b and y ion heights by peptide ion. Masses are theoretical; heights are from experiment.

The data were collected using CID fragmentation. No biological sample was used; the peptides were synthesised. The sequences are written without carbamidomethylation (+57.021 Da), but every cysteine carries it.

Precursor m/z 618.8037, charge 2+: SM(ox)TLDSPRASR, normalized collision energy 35
- 337.191 1000 y6^2+
- 673.374 494 y6
- 564.233 245 b5
- 586.342 78 y5
- 501.770 63 y9^2+
- 1062.488 51 b10
- 333.188 50 y3
- 235.075 49 b2
- 336.122 36 b3
- 575.288 31 y10^2+
- 451.246 27 y8^2+
- 788.401 25 y7
- 904.419 25 b8
- 293.675 25 y5^2+
- 449.206 23 b4
- 489.289 23 y4
- 262.151 22 y2
- 394.704 18 y7^2+
- 975.456 17 b9
- 488.232 13 b9^2+
- 901.485 12 y8
- 1002.533 11 y9
- 175.119 7 y1
- 651.265 5 b6
- 748.318 2 b7

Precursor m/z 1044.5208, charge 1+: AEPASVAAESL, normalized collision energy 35
- 826.394 1000 b9
- 844.441 755 y9
- 913.426 526 b10
- 626.314 287 b7
- 697.352 261 b8
- 555.277 136 b6
- 676.351 39 y7
- 490.251 32 y5
- 456.209 29 b5
- 369.177 23 b4
- 589.319 16 y6
- 298.140 3 b3

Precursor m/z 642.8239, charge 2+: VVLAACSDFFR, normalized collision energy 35
- 543.755 1000 y9^2+
- 831.345 593 y6
- 902.383 583 y7
- 973.420 448 y8
- 614.333 319 b6
- 454.302 315 b5
- 1086.504 289 y9
- 671.315 241 y5
- 312.228 162 b3
- 383.265 161 b4
- 584.283 111 y4
- 199.144 107 b2
- 322.187 94 y2
- 469.256 87 y3
- 963.460 66 b9
- 816.392 62 b8
- 593.290 56 y10^2+
- 416.176 56 y6^2+
- 1110.529 51 b10
- 701.365 44 b7
- 451.695 38 y7^2+
- 487.213 31 y8^2+
- 1185.572 5 y10
- 336.161 3 y5^2+

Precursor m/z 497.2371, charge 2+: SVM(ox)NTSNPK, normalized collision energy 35
- 404.187 1000 y7^2+
- 807.367 491 y7
- 660.331 251 y6
- 244.166 176 y2
- 445.241 151 y4
- 750.309 126 b7
- 187.108 123 b2
- 358.208 85 y3
- 549.234 71 b5
- 546.288 62 y5
- 334.143 53 b3
- 636.266 48 b6
- 448.186 42 b4
- 453.721 41 y8^2+
- 847.361 27 b8
- 147.113 10 y1
- 906.435 2 y8
- 223.124 2 y4^2+

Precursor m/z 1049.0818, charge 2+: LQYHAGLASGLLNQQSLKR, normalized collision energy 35
- 1314.749 1000 y12
- 1243.712 952 y11
- 928.510 898 y17^2+
- 1484.854 880 y14
- 846.979 727 y16^2+
- 1555.891 520 y15
- 1156.680 474 y10
- 854.452 467 b8
- 873.490 442 y7
- 613.309 402 b5
- 783.415 389 b7
- 986.574 384 y8
- 941.484 240 b9
- 1224.674 224 b12
- 1923.045 212 b18
- 542.272 206 b4
- 1111.589 191 b11
- 670.331 189 b6
- 1427.833 188 y13
- 1099.658 145 y9
- 759.447 142 y6
- 998.505 141 b10
- 1338.716 139 b13
- 631.389 125 y5
- 1466.775 125 b14
- 503.330 105 y4
- 778.449 88 y15^2+
- 1594.834 79 b15
- 992.540 73 y18^2+
- 1794.950 73 b17
- 742.931 72 y14^2+
- 1692.950 64 y16
- 1856.014 36 y17
- 416.298 34 y3
- 1681.866 33 b16
- 405.213 22 b3
- 841.436 19 b16^2+
- 797.920 18 b15^2+
- 556.298 13 b11^2+
- 550.333 11 y9^2+
- 303.214 9 y2
- 714.420 9 y13^2+
- 499.756 6 b10^2+
- 962.026 6 b18^2+
- 471.246 4 b9^2+
- 733.891 4 b14^2+
- 622.359 2 y11^2+

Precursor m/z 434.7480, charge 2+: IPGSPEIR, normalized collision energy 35
- 378.206 1000 y7^2+
- 658.352 150 y6
- 514.298 83 y4
- 755.405 64 y7
- 355.198 34 b4
- 211.144 29 b2
- 288.203 21 y2
- 601.330 15 y5
- 417.246 14 y3
- 581.293 12 b6
- 257.653 11 y4^2+
- 175.119 6 y1
- 268.166 4 b3
- 694.377 4 b7
- 329.680 2 y6^2+
- 301.169 1 y5^2+
- 452.250 1 b5

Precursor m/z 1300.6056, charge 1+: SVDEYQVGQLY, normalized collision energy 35
- 1119.532 1000 b10
- 1006.448 287 b9
- 821.368 248 b7
- 707.372 75 y6
- 579.314 62 y5
- 722.299 57 b6
- 878.389 54 b8
- 870.436 42 y7
- 594.241 24 b5
- 1114.505 16 y9
- 431.177 12 b4
- 999.478 9 y8
- 480.245 3 y4
- 423.224 2 y3
- 1213.573 1 y10

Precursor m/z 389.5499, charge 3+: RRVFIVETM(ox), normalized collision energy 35
- 501.298 1000 b8^2+
- 450.774 501 b7^2+
- 166.053 261 y1
- 267.101 158 y2
- 336.719 30 b5^2+
- 412.278 18 b3
- 313.210 11 b2
- 386.253 5 b6^2+
- 672.430 5 b5
- 396.144 3 y3
- 495.212 3 y4
- 280.177 2 b4^2+
- 157.108 2 b2^2+
- 505.771 1 y8^2+
- 608.296 1 y5
- 559.346 1 b4
- 900.541 1 b7
- 854.433 1 y7

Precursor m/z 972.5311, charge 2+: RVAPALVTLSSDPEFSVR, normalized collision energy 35
- 734.383 1000 y6
- 1210.679 992 b12
- 508.288 100 y4
- 1436.774 42 b14
- 707.456 12 b7
- 921.588 11 b9
- 1237.606 10 y11
- 1769.943 9 b17
- 1787.954 8 y17
- 1095.652 7 b11
- 1617.848 7 y15
- 608.388 6 b6
- 1336.674 6 y12
- 808.504 6 b8
- 1023.474 6 y9
- 936.442 6 y8
- 1008.620 5 b10
- 1136.558 5 y10
- 461.298 5 b9^2+
- 1583.843 5 b15
- 849.410 5 y7
- 809.428 4 y15^2+
- 361.219 3 y3
- 1688.885 3 y16
- 1449.758 3 y13
- 1670.875 3 b16
- 495.304 3 b5
- 327.214 2 b3
- 792.425 2 b15^2+
- 637.330 2 y5
- 619.307 2 y11^2+
- 885.475 2 b17^2+
- 894.481 2 y17^2+
- 1307.732 1 b13
- 725.383 1 y13^2+
- 835.941 1 b16^2+
- 654.370 1 b13^2+
- 1520.796 1 y14
- 424.267 1 b4
- 274.187 1 y2
- 512.241 1 y9^2+
- 668.841 1 y12^2+
- 504.814 1 b10^2+
- 548.330 1 b11^2+

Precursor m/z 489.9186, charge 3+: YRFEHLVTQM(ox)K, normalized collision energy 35
- 367.174 1000 b5^2+
- 423.716 783 b6^2+
- 622.323 749 y5
- 733.342 587 b5
- 523.254 552 y4
- 473.251 416 b7^2+
- 735.407 290 y6
- 661.322 152 b10^2+
- 596.283 126 b4
- 368.207 108 y6^2+
- 587.804 101 b9^2+
- 436.737 57 y7^2+
- 846.426 49 b6
- 294.148 46 y2
- 945.494 30 b7
- 467.240 23 b3
- 422.207 22 y3
- 320.172 16 b2
- 147.113 11 y1
- 311.665 10 y5^2+
- 262.131 9 y4^2+
- 1046.542 5 b8
- 298.645 4 b4^2+
- 1174.600 3 b9
- 234.124 2 b3^2+
- 872.466 1 y7
- 1001.508 1 y8

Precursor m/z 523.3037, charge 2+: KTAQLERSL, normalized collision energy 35
- 917.505 1000 y8
- 816.457 810 y7
- 617.362 377 y5
- 504.278 279 y4
- 745.420 246 y6
- 375.235 213 y3
- 414.240 183 b7^2+
- 457.756 163 b8^2+
- 671.372 76 b6
- 230.150 64 b2
- 542.330 51 b5
- 301.187 42 b3
- 219.134 21 y2
- 429.246 20 b4
- 459.256 18 y8^2+
- 827.473 12 b7
- 373.214 12 y6^2+
- 336.190 4 b6^2+
- 914.505 3 b8
- 215.126 2 b4^2+
- 309.184 1 y5^2+